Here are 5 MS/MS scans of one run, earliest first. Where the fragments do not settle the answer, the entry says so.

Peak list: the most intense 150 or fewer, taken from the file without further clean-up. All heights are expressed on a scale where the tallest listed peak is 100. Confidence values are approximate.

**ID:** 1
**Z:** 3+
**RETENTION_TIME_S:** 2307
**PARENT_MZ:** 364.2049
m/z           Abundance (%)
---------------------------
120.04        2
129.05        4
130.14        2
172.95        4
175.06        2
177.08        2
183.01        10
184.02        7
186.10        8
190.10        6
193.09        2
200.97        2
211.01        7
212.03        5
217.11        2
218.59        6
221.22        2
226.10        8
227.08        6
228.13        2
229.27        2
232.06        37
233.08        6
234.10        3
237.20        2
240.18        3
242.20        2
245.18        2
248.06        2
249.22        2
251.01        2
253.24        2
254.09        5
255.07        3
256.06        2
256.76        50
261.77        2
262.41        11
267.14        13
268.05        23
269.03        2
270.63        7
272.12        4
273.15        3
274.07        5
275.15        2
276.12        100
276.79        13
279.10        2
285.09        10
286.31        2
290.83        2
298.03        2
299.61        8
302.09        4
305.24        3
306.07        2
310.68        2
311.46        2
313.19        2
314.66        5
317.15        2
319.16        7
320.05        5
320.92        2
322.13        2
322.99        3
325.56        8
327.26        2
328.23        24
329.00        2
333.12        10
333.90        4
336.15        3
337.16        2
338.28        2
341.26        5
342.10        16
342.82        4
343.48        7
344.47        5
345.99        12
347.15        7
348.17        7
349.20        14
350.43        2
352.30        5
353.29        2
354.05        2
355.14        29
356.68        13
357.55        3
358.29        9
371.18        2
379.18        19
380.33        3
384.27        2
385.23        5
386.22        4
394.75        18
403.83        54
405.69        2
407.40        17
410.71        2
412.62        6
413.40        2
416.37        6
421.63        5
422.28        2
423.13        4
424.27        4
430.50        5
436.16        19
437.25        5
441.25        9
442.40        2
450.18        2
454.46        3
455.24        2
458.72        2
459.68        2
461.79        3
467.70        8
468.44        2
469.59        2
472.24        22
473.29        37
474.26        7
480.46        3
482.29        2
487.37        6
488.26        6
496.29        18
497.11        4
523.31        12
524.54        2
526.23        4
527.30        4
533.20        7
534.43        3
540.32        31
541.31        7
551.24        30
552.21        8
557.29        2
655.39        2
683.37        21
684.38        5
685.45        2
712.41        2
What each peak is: 120.04 F immonium, 232.06 y2+, 268.05 b2-H2O+, 276.12 y5++, 328.23 b6++, 356.68 b7++, 358.29 prec-H2O+++, 379.18 y3+, 380.33 y3+ 13C, 385.23 b3+, 436.16 y4+, 437.25 y4+ 13C, 496.29 y9++, 523.31 b5-H2O+, 655.39 b6+
Assignment: VK(+58.01)VGVNGFGR 0.70

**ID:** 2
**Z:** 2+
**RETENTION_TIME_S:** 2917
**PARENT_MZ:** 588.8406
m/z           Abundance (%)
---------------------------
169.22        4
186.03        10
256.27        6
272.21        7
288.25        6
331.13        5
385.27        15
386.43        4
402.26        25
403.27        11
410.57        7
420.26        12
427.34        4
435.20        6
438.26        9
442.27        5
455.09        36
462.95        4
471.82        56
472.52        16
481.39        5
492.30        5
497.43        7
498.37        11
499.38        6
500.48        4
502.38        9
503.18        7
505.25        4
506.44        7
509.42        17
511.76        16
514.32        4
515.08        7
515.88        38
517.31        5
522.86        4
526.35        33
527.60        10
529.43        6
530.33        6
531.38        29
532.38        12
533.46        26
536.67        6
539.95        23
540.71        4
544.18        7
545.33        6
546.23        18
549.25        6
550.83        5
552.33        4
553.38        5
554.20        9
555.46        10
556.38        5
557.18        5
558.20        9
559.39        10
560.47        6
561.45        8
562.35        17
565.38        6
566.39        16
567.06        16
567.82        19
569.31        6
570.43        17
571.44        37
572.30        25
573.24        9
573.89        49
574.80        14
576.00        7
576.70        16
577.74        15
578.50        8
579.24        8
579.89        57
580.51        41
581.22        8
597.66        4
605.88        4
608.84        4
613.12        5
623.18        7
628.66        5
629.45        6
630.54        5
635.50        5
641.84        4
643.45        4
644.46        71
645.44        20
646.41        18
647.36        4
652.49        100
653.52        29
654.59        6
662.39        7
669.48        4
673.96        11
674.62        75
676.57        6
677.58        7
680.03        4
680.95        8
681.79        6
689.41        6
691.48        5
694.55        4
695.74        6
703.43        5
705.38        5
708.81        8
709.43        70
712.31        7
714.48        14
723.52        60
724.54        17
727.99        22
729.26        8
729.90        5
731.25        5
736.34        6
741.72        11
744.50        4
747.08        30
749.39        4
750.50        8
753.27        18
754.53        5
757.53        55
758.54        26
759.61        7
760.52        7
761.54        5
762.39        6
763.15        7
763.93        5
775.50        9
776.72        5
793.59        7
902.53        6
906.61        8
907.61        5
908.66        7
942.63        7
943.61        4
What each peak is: 288.25 y2+, 385.27 y3-NH3+, 386.43 y3-NH3+ 13C, 402.26 b3-H2O+ or y3+, 420.26 b3+, 471.82 y7++, 514.32 y4-NH3+, 531.38 y4+, 532.38 y4+ 13C, 533.46 b4+, 579.89 prec-H2O++, 629.45 b5-NH3+, 644.46 y5+, 645.44 y5+ 13C, 757.53 y6+, 758.54 y6+ 13C, 775.50 b6+, 942.63 y7+, 943.61 y7+ 13C
Assignment: FSK(+57.02)ILENLR 0.90
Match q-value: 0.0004
Species: Mus musculus
Order not fixed by the main ion series: F1-S2, L8-R9

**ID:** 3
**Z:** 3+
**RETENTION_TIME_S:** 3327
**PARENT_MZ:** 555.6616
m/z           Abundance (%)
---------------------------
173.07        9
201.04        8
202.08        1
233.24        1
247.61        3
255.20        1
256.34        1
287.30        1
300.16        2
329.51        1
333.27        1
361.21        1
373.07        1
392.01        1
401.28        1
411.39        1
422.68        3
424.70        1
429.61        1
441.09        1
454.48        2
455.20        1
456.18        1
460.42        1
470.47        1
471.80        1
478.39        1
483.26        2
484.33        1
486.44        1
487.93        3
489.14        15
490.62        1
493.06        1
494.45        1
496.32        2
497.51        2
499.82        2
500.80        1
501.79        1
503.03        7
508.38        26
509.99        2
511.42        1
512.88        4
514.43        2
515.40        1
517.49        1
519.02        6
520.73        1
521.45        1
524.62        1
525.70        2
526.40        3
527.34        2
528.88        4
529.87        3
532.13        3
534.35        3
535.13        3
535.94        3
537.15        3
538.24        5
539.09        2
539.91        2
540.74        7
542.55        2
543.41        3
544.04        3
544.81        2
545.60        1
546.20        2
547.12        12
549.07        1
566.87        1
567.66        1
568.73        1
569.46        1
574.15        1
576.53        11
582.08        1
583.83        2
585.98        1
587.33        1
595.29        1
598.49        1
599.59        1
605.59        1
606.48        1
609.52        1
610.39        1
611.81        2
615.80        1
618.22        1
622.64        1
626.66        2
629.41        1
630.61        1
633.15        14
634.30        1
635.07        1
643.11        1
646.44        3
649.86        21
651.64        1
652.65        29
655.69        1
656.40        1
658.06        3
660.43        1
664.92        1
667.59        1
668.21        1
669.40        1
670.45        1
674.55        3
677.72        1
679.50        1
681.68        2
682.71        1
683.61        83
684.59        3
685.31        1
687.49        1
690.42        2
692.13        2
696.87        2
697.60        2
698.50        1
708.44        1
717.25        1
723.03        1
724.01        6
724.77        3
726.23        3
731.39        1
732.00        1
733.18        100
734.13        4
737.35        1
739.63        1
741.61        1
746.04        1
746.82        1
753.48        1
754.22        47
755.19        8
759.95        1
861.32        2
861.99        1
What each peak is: 173.07 a2+, 201.04 b2+, 300.16 b3+, 489.14 y13+++, 519.02 y9++, 576.53 y10++, 633.15 y11++, 646.44 b12++, 683.61 y12++, 733.18 y13++
Assignment: SLVTLDGGK(+57.02)LIHVQK 0.50 / SLVTLDGGKLIH(+57.02)VQK 0.20

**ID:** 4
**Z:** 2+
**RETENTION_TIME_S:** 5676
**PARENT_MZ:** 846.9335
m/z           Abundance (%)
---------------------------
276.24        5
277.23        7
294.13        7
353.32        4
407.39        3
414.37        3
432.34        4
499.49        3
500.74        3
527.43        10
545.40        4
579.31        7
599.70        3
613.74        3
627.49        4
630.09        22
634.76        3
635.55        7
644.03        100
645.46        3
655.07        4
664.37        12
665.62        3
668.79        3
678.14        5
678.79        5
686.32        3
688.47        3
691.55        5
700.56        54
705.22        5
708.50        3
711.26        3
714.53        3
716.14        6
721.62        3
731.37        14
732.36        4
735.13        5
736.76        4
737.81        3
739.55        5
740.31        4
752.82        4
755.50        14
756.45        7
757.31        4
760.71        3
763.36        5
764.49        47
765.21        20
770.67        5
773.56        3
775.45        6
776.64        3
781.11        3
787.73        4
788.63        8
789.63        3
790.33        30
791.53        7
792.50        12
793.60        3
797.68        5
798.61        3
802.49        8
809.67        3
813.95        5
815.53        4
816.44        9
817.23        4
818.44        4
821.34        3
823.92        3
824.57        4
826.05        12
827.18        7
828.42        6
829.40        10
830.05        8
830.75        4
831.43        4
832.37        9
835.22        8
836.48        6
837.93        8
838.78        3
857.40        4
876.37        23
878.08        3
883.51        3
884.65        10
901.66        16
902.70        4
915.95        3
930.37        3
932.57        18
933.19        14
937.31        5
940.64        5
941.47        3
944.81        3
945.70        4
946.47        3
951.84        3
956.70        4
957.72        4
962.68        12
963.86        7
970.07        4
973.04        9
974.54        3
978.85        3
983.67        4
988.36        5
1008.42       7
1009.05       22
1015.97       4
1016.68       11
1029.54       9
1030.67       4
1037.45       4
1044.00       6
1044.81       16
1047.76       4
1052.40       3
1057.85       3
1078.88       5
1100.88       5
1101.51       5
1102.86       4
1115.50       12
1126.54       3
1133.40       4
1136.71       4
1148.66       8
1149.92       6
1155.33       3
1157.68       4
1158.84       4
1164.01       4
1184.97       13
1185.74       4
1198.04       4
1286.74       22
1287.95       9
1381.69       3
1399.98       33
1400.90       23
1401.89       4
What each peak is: 294.13 y2+, 407.39 y3+, 432.34 b4+, 527.43 b5-H2O+, 545.40 b5+, 644.03 b11++, 664.37 y5+, 700.56 b12++, 731.37 b6+, 732.36 b6+ 13C, 764.49 b13++, 792.50 y6+, 793.60 y6+ 13C, 883.51 b8-H2O+, 901.66 b8+, 902.70 b8+ 13C, 962.68 y8+, 963.86 y8+ 13C, 1029.54 b9+, 1030.67 b9+ 13C, 1148.66 y9+, 1157.68 b10+, 1286.74 b11+, 1399.98 b12+, 1400.90 b12+ 13C
Assignment: (+57.02)-SADTLWGIQKELQF 0.70

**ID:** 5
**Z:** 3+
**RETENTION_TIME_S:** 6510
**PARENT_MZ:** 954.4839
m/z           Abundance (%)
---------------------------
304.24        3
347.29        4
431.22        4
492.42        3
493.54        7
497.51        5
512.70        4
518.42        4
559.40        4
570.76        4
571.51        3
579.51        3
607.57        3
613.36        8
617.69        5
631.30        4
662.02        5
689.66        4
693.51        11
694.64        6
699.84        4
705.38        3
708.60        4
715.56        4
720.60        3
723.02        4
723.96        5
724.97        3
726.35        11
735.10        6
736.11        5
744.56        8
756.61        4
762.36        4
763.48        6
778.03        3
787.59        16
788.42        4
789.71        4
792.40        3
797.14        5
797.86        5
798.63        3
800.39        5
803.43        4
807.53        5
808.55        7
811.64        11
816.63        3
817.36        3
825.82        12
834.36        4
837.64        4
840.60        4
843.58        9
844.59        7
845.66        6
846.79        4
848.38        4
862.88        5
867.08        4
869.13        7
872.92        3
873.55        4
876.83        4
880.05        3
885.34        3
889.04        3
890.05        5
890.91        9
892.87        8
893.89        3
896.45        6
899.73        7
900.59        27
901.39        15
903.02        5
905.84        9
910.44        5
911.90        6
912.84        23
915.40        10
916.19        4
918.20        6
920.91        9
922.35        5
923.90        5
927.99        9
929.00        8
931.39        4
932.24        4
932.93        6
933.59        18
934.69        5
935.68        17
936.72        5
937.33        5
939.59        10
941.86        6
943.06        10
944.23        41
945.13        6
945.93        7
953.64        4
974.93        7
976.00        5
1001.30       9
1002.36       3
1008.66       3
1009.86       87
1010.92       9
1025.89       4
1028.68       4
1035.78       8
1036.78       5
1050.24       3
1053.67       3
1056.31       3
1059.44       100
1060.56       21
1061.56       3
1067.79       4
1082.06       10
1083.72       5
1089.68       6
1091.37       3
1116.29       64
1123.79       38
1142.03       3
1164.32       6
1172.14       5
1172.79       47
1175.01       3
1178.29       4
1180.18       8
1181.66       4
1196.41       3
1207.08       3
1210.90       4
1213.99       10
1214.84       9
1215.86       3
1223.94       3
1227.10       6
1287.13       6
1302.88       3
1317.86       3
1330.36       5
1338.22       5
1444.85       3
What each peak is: 631.30 b6+, 726.35 b13++ or b7-H2O+, 787.59 y14++, 843.58 b8+, 920.91 y25+++, 935.68 y17-H2O++, 944.23 y17++, 1009.86 y18++, 1059.44 y19++, 1116.29 y20++, 1172.79 y21++
Assignment: TTSDLLLVMSNLYSLN(+0.98)AGSLTM(+15.99)SEKR 0.60 / TTSDLLLVMSN(+0.98)LYSLNAGSLTM(+15.99)SEKR 0.10 / TTSDLLLVM(+15.99)SNLYSLN(+0.98)AGSLTMSEKR 0.05

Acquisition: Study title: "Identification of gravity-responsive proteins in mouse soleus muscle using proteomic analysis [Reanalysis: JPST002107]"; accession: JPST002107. The sample analysed here came from Mus musculus. Soleus muscle proteins, apparently split into soluble and insoluble fractions, tryptic digestion, LC-MS/MS data-dependent acquisition on LTQ Orbitrap Elite; Mascot search against UniProt, 1% FDR; label-free quantification in Progenesis. The protease here was trypsin. MS instrument: LTQ Orbitrap Elite | fragmentation: CID. Fragments were measured at unit resolution, so match them within 0.5 m/z.